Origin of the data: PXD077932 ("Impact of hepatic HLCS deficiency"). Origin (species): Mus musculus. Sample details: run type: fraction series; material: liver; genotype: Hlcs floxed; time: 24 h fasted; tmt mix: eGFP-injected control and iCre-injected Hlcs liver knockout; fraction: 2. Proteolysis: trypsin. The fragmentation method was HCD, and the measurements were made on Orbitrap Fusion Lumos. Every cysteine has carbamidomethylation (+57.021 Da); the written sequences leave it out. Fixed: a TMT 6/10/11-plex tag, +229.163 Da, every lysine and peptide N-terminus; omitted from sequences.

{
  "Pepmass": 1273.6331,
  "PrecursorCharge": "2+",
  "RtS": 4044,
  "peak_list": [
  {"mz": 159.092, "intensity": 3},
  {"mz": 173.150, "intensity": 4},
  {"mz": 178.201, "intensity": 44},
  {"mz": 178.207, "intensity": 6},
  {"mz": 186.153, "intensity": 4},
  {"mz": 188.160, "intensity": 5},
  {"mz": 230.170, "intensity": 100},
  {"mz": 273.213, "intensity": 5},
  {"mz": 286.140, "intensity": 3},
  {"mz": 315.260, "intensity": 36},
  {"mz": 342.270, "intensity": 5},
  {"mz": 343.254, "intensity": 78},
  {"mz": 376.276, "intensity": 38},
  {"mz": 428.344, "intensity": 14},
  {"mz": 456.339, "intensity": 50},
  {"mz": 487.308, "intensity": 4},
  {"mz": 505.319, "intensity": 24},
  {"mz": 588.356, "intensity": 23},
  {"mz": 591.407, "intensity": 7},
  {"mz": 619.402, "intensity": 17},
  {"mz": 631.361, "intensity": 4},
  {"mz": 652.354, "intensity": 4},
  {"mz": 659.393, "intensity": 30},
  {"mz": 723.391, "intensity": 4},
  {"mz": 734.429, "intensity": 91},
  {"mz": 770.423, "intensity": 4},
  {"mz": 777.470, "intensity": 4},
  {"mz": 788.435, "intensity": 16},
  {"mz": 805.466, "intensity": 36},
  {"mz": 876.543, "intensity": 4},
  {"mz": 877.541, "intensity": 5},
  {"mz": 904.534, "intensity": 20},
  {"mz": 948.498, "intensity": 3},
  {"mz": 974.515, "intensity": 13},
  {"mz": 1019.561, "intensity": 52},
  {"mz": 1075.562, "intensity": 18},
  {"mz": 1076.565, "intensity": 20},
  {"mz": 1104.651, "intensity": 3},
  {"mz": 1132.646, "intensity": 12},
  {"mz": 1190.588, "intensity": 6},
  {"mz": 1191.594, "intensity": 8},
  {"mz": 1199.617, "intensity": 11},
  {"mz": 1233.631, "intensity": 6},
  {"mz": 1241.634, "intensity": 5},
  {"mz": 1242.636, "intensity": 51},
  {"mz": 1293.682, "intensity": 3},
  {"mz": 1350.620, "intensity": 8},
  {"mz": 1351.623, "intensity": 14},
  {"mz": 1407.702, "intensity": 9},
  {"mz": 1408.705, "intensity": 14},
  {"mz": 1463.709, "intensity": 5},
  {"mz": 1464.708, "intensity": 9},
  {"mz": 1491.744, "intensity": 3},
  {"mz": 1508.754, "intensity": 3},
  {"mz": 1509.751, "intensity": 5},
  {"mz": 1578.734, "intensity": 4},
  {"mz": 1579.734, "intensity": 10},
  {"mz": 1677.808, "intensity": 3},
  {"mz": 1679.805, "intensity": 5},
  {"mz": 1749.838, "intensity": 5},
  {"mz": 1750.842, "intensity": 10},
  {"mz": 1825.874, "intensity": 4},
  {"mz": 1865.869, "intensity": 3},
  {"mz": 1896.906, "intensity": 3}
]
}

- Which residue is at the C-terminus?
  Lysine, written K.

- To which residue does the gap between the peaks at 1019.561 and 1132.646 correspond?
  The peaks are 113.085 apart, matching leucine or isoleucine (L/I) with residue mass 113.084.

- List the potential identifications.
  LIYDAVDICDTWEAM(ox)EK
Match confidence: 99%

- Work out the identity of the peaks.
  [(230.170, "tag ion"), (734.429, "b4"), (343.254, "b1"), (1019.561, "b7"), (456.339, "b2"), (376.276, "y1"), (805.466, "b5"), (315.260, "a1"), (659.393, "y4-64"), (505.319, "y2"), (588.356, "y3-64"), (1076.565, "y7-64 13C"), (904.534, "b6"), (1075.562, "y7-64"), (619.402, "b3"), (788.435, "y5-64"), (1408.705, "b10 13C"), (428.344, "a2"), (974.515, "y6-64"), (1132.646, "b8"), (1407.702, "b10"), (1191.594, "y8-64 13C"), (1350.620, "y9-64"), (591.407, "a3"), (1190.588, "y8-64"), (1241.634, "precursor-64^2"), (1463.709, "y10-64"), (1509.751, "b11 13C"), (777.470, "a5"), (723.391, "y4"), (652.354, "y3"), (876.543, "a6"), (487.308, "y2-18"), (1578.734, "y11-64"), (286.140, "int DAV"), (1508.754, "b11"), (159.092, "imm. W"), (1677.808, "y12-64"), (1104.651, "a8")]

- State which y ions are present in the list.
  y1, y2, y3 and y4.